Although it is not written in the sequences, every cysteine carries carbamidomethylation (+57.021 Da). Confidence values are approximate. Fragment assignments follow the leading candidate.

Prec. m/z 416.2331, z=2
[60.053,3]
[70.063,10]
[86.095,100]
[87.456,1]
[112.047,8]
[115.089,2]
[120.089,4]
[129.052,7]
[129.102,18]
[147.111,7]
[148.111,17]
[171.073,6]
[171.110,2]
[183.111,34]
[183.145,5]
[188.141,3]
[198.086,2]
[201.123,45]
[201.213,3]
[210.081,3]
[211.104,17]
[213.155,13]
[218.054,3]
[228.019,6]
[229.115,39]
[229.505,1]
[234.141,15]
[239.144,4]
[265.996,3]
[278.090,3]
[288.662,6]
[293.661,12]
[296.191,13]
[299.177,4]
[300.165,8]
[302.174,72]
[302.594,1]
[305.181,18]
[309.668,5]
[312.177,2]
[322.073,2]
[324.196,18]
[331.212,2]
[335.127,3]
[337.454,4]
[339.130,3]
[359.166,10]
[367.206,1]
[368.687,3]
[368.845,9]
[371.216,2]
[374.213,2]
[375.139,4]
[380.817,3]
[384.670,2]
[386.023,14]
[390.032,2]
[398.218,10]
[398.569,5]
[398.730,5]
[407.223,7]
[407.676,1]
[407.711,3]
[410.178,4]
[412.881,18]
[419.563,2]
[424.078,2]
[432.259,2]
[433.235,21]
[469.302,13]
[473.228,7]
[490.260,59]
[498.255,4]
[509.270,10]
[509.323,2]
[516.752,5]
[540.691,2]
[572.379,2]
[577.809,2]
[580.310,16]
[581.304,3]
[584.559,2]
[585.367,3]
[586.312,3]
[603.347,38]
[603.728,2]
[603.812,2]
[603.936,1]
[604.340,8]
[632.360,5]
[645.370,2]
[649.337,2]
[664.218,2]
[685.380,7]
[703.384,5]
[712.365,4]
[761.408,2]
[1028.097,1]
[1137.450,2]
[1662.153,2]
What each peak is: 86.095 is imm(L/I) | 302.174 is y(6)(2+) | 490.260 is y(5) | 201.123 is a(2) | 229.115 is b(2) | 603.347 is y(6) | 433.235 is y(4) | 324.196 is b(3)-18 | 305.181 is y(3) | 129.102 is y(1)-18 | 211.104 is b(2)-18 | 580.310 is b(6)-18 | 234.141 is y(2) | 293.661 is y(6)-17(2+) | 509.270 is b(5)-18 | 407.223 is prec-18(2+) | 473.228 is y(5)-17 | 147.111 is y(1) | 685.380 is y(7)-17 | 581.304 is b(6)-17 | 407.711 is prec-17(2+) | 586.312 is y(6)-17 | 171.110 is int LG
ID: EVLGQASK, probability 0.99
Modified residues: none; Precursor error: +2.2 ppm; Explained intensity: 59%; Cleavages seen: 6 of 7; Stretches of unproven order: E1-V2

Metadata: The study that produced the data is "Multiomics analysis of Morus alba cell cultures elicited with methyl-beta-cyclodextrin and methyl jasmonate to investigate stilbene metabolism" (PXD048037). In terms of species, the sample is from Morus alba. The sample: material: suspension culture cells; extract: total protein, phenol extraction, tryptic digest. Proteins were cut into peptides with trypsin. Which instrument and fragmentation? 6550 iFunnel Q-TOF LC/MS and CID.